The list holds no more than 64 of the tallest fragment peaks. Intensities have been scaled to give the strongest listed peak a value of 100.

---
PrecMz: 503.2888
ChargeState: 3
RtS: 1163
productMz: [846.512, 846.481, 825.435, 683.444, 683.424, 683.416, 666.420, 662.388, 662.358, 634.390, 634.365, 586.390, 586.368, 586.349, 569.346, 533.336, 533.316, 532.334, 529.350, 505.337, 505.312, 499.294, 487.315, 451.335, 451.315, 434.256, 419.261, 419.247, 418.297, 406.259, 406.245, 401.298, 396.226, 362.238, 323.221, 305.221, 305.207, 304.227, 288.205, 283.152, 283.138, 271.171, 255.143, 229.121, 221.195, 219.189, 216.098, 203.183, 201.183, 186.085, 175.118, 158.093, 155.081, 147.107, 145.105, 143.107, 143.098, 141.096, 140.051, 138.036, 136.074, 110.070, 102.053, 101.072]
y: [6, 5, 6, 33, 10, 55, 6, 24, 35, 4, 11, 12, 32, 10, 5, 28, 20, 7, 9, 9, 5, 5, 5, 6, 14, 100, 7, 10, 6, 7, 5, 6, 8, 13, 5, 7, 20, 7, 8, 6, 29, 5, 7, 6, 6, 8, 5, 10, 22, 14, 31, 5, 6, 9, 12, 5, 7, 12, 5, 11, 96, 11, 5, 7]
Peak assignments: y(1) +R 175.118, y(2) +L 288.205, y(4) +QI 529.350, y(5) +G 586.368, y(6) +P 683.416, y(7) +Y 846.481, b(1) +[+304.2054]-E 434.256, b(2) +V 533.316, b(3) +E 662.358, b(4) +Y 825.435, y(1)-17 158.093, y(5)-17 569.346, a(1) 406.259, a(2) 505.337, a(3) 634.365, int. PG 155.081, int. PGQ 283.138, int. PGQI 396.226, Imm-Q 101.072, Imm-Y 136.074
Peptide: [+304.2054]-EVEYPGQILR
Chance of being right: 99%
Chemical formula: C61[13C]7H110N17[15N]O20
Precursor mass error: +6.4 ppm
Share of listed intensity explained: 53%
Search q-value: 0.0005
Residues the ladder does not order: Q7-I8

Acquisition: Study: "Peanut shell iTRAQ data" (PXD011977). The material is from Arachis hypogaea. Proteolysis: trypsin. Recorded on TripleTOF 5600.